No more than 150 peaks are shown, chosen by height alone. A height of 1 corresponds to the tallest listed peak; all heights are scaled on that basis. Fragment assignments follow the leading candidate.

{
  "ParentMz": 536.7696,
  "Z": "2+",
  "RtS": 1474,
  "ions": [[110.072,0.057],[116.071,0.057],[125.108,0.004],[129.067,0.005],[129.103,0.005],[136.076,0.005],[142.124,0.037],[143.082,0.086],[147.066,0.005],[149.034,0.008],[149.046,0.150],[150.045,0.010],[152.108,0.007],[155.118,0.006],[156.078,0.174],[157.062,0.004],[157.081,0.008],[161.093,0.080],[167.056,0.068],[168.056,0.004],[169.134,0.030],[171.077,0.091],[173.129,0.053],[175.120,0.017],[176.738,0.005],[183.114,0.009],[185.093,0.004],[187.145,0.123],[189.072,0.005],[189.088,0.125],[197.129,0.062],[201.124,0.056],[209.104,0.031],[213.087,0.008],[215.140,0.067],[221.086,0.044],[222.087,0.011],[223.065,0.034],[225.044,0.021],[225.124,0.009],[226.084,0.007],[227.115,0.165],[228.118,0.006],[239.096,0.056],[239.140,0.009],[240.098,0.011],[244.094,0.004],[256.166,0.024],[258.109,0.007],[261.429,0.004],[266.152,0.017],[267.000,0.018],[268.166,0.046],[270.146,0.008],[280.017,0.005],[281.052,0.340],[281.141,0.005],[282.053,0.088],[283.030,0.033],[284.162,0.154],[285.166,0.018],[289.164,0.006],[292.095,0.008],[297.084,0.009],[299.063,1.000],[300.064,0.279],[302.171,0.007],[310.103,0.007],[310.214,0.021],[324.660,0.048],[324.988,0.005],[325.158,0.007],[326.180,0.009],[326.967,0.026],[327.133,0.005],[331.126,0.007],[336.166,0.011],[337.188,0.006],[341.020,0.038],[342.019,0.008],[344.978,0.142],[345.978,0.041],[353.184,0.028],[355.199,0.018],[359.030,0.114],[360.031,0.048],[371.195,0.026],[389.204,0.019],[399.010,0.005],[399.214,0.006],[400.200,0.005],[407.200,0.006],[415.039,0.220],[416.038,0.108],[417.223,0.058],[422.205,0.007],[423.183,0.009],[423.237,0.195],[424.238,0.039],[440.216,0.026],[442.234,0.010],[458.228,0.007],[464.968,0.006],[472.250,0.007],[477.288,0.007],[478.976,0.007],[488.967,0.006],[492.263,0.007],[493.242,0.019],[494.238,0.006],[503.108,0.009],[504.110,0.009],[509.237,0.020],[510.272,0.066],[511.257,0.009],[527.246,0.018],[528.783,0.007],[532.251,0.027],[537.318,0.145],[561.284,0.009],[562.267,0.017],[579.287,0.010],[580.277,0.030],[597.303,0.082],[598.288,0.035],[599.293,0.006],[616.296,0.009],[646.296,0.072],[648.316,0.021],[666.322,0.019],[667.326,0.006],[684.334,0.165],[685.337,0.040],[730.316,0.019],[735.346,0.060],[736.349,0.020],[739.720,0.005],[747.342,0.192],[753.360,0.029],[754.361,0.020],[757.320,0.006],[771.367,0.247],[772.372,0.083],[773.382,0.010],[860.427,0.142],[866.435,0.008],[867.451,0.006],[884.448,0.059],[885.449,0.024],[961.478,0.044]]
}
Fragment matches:
ion	m/z
y1 +H	156.078
y2 +A	227.115
y3 +V	326.180
y4 +P	423.237
y5 +S	510.272
y6 +S	597.303
y7 +S	684.334
y8 +S	771.367
y9 +L	884.448
b2 +ST	189.088
b3 +L	302.171
b4 +S	389.204
y2-H2O	209.104
y5-H2O	492.263
y6-H2O	579.287
y7-H2O	666.322
y8-H2O	753.360
y9-H2O	866.435
b2-H2O	171.077
b3-H2O	284.162
b4-H2O	371.195
b5-H2O	458.228
a2	161.093
internal PVA	268.166
internal SPVA	355.199
imm. H	110.072
y1+i	157.081
y2+i	228.118
b3-H2O+i	285.166
y4+i	424.238
y7-H2O+i	667.326
y7+i	685.337
y8-H2O+i	754.361
y8+i	772.372
y8+2i	773.382
y9+i	885.449
Suggested sequence: STLSSSSPVAH (prob. 99%)
PTMs: none; Chemical formula: C44H73N13O18; Monoisotopic mass: 1071.5197 Da; Precursor mass error: +4.7 ppm; Intensity explained: 30%; Bond coverage: 9 of 10; Organism: Homo sapiens; Order not shown by the fragments: S1-T2

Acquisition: Source organism: Homo sapiens. The spectra were recorded with HCD fragmentation.